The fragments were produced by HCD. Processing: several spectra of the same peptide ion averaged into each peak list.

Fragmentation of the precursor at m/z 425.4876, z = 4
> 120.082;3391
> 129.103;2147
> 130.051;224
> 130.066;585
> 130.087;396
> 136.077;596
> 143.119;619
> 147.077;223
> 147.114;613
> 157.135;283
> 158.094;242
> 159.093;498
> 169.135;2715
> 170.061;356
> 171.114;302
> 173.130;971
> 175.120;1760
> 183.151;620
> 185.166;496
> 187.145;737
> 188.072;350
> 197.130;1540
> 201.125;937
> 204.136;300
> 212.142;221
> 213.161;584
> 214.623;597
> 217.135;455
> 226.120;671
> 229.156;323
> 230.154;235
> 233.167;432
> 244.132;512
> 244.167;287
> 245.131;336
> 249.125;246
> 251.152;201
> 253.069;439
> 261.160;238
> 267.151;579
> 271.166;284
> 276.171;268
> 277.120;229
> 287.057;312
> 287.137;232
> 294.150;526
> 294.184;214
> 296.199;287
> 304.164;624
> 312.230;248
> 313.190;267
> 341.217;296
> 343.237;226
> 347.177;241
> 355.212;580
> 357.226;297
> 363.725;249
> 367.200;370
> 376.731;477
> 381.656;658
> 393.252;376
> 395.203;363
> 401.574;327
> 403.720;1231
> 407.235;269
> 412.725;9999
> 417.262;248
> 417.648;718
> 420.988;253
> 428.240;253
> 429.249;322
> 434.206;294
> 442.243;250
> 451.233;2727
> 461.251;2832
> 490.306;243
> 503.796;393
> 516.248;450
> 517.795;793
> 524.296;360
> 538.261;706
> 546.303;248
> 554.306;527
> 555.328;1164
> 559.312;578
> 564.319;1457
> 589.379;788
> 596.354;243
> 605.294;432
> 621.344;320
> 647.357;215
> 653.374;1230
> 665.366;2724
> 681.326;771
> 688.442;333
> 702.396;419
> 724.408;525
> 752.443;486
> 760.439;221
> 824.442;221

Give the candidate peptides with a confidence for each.
RRDLPADPLTLFER (secure, 99%)

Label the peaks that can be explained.
imm F = 120.082, y1-NH3+ = 158.094, y1+ = 175.120, b3++ = 214.623, y3++ = 226.120, internal LF-CO = 233.167, internal FE-CO = 249.125, internal LF = 261.160, b4++ = 271.166, internal FE = 277.120, y2-NH3+ = 287.137, y2+ = 304.164, b6++ = 355.212, b7-H2O++ = 403.720, b7++ = 412.725, prec-H2O++++ = 420.988, b3+ = 428.240, y7-H2O++ = 429.249, y3-NH3+ = 434.206, y3+ = 451.233, b8++ = 461.251, b9++ = 517.795, b4-NH3+ = 524.296, y4-H2O+ = 546.303, b10-H2O++ = 559.312, y4+ = 564.319, y5-H2O+ = 647.357, y5+ = 665.366, y6-H2O+ = 760.439, b7+ = 824.442

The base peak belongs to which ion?
Assignment for m/z 412.725: b7++, i.e. the first 7 residues (RRDLPAD), charge 2+.

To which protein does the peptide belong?
Pyridoxine/pyridoxamine 5'-phosphate oxidase (pdxH, P0AFI7), residues 24 to 37.

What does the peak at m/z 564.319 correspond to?
m/z 564.319: y4+, the last 4 residues (LFER), charge 1+.